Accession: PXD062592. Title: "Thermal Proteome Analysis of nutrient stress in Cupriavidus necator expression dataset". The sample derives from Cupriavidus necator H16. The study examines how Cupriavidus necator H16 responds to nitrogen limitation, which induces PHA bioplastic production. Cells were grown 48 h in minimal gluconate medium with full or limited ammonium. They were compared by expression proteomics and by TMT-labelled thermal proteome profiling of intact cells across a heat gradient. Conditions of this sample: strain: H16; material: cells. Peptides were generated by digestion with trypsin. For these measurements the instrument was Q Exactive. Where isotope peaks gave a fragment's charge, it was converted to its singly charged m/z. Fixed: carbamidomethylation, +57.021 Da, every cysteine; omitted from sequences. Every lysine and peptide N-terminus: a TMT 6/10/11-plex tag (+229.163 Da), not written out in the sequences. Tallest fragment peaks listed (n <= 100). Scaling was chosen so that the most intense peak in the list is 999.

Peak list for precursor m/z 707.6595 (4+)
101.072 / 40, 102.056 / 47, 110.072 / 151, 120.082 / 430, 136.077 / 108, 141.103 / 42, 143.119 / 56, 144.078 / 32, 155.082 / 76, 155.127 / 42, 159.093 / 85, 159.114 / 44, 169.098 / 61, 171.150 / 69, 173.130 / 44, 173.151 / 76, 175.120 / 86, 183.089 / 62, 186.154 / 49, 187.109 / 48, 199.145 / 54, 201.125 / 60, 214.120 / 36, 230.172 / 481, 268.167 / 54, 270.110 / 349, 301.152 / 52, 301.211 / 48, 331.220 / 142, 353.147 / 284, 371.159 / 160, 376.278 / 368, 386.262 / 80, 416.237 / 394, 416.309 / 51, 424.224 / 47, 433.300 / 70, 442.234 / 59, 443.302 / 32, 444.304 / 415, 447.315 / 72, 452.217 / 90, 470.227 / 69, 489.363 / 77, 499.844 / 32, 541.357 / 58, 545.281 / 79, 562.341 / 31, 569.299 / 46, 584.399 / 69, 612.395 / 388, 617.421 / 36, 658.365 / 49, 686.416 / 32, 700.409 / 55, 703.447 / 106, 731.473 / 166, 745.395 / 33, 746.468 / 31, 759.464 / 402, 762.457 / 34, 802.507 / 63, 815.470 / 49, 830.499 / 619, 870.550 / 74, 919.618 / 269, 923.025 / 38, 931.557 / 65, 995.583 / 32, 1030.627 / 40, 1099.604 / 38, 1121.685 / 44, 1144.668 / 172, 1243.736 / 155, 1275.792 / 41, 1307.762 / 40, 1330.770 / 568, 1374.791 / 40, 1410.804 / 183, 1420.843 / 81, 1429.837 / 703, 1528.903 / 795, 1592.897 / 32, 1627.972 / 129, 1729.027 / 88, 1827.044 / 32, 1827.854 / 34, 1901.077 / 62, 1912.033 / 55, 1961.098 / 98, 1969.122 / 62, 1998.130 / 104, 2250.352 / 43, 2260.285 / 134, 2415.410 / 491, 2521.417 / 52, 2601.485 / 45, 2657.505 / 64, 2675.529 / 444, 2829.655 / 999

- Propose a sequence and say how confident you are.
  TIPAFAPGDTVVVSVNVVEGNRK, confident

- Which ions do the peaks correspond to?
  1528.90 (y12) | 1429.84 (y11) | 830.50 (b6) | 1330.77 (y10) | 230.17 (whole tag) | 120.08 (immonium F) | 444.30 (b2) | 759.46 (b5) | 612.40 (b4) | 376.28 (y1) | 270.11 (internal PGD) | 1144.67 (y8) | 731.47 (a5) | 371.16 (internal PGDT) | 1243.74 (y9) | 331.22 (b1) | 1627.97 (y13) | 703.45 (y4) | 1998.13 (y17) | 1729.03 (y14) | 155.08 (internal PG) | 171.15 (internal VV-CO) | 470.23 (internal PGDTV) | 584.40 (a4) | 931.56 (y6) | 802.51 (a6) | 1901.08 (y16) | 169.10 (internal PA) | 201.13 (internal TV) | 442.23 (internal NVVE) | 541.36 (b3) | 199.15 (internal VV) | 301.15 (internal SVN) | 416.31 (a2) | 187.11 (internal VS) | 102.06 (immonium E) | 569.30 (internal PGDTVV) | 173.13 (internal TV-CO) | 159.11 (internal VS-CO) | 141.10 (internal PA-CO) | 1030.63 (y7) | 1099.60 (b9) | 214.12 (internal VN) | 686.42 (y4-NH3)

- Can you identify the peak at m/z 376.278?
  The ion at m/z 376.278 is y1, corresponding to the last residue (K), charge 1+.